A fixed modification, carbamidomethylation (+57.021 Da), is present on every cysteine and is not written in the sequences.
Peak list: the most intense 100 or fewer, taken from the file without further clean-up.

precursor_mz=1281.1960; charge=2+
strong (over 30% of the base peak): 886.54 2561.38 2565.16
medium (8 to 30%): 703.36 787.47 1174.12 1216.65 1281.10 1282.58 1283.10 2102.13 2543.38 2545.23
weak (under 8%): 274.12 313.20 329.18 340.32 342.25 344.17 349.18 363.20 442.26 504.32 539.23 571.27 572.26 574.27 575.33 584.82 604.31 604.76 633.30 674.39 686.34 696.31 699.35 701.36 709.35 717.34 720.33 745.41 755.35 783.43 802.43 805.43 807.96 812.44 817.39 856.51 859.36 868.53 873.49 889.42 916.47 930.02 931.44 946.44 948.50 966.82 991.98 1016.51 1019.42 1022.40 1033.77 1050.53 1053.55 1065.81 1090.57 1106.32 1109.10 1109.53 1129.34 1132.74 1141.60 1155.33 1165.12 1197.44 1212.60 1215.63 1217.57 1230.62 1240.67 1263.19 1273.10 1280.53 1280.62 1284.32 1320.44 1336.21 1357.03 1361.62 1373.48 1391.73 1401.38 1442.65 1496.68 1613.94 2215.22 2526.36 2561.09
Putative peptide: IVYKPVSVPGQTLETFVGADINTI
ID confidence: 90%
Other possibilities: none found
Mods: none; Monoisotopic mass: 2560.3789 Da; Precursor error: -0.5 ppm; Explained intensity: 38%; Cleavages seen: 10 of 23; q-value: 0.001; Species: Mus musculus
Fragment ions:
- p, 2561.38
- b8, 886.54
- y7, 703.36
- b7, 787.47
- b20, 2102.13
- b22++, 1165.12
- y8, 802.43
- b21, 2215.22
- b17++, 930.02
- b23++, 1215.63
- b8-H2O, 868.53
- y3-H2O, 329.18
- y10, 1050.53
- y7-NH3, 686.34
- y4-H2O, 442.26
- b4, 504.32

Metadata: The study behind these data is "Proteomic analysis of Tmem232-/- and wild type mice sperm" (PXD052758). Source species: Mus musculus. The sample: material: sperm from caudal epididymis; time: 8 weeks old; multiplexed genotypes: Tmem232 knockout and wild type. For digestion, trypsin was used. Acquired on timsTOF Pro. Where isotope peaks gave a fragment's charge, it was converted to its singly charged m/z.